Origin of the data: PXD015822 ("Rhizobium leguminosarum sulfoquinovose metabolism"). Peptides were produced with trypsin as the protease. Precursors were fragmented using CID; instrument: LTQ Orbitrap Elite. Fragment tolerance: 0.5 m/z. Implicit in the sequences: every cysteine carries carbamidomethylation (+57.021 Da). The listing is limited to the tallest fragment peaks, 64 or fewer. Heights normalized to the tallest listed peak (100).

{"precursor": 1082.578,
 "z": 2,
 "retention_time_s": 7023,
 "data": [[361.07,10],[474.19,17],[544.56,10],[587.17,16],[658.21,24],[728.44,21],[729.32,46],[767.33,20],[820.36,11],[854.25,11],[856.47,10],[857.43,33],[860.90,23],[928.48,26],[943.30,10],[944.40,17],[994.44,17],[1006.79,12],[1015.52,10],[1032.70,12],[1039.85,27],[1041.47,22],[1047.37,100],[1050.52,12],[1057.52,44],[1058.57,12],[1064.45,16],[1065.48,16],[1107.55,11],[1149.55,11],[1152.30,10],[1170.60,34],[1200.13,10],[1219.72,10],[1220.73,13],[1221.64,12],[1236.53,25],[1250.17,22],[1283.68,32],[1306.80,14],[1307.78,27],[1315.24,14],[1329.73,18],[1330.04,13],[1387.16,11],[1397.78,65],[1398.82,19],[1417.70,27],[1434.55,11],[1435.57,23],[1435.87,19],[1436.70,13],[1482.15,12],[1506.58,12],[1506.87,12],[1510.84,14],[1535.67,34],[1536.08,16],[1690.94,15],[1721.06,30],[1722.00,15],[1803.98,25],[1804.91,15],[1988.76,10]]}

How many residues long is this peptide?
A total of 20 residues.

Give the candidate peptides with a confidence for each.
ADQEPLINLLEAQAALIEGR - confident

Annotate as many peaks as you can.
y3 361.07 | y4 474.19 | y5 587.17 | y6 658.21 | y7 729.32 | b7 767.33 | y8 857.43 | y16(2+) 860.90 | y9 928.48 | b9 994.44 | y19(2+) 1047.37 | y10 1057.52 | y10+i 1058.57 | b10 1107.55 | y11 1170.60 | b11-NH3 1219.72 | b11 1236.53 | y12 1283.68 | b12 1307.78 | y13 1397.78 | y13+i 1398.82 | b13-H2O 1417.70 | b13 1435.57 | b14 1506.87 | y14 1510.84 | b16 1690.94 | y16 1721.06 | y16+i 1722.00 | b17 1803.98 | b17+i 1804.91

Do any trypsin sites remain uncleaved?
None were missed.

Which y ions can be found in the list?
y3, y4, y5, y6, y7, y8, y9, y10, y11, y12, y13, y14, y16 and y19.